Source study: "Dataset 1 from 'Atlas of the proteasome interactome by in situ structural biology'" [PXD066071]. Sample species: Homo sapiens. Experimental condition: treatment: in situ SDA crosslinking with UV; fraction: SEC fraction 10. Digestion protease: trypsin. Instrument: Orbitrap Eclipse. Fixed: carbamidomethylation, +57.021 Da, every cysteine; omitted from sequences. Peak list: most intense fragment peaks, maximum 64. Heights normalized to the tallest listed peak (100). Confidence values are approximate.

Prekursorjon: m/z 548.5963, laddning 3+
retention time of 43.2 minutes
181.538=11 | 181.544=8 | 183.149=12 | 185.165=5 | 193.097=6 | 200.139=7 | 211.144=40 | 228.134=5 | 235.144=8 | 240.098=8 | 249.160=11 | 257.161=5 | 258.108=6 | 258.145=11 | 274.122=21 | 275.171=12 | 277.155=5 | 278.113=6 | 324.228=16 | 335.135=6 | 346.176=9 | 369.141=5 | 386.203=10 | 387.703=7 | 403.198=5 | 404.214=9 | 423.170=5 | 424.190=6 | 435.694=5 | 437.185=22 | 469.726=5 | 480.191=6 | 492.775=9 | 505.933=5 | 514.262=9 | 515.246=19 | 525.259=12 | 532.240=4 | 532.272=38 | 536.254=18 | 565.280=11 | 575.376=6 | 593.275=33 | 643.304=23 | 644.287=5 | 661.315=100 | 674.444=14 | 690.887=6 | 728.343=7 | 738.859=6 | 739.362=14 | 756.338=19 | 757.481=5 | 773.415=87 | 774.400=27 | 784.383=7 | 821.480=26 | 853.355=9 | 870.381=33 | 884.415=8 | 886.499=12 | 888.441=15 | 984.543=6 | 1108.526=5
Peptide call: LCYVGYNIEQEQK
Chance of being right: 0.99
Mods: only the fixed ones | Calculated mass: 1642.7661 Da | Bonds covered: 10 of 12
Fragment ions: internal NI-CO (200.139), internal NI (228.134), internal EQ-H2O (240.098), y2-H2O (257.161), internal EQ (258.108), y2-NH3 (258.145), b2 (274.122), y2 (275.171), internal YN (278.113), internal GYN (335.135), y3-H2O (386.203), y6(2+) (387.703), y3 (404.214), internal CYV (423.170), b3 (437.185), internal CYVG (480.191), y4-H2O (514.262), y4-NH3 (515.246), y4 (532.272), b4 (536.254), a5 (565.280), b5 (593.275), y5-H2O (643.304), y5-NH3 (644.287), y5 (661.315), a6 (728.343), b6 (756.338), y6 (774.400), b7-NH3 (853.355), b7 (870.381), y7 (888.441), y9 (1108.526)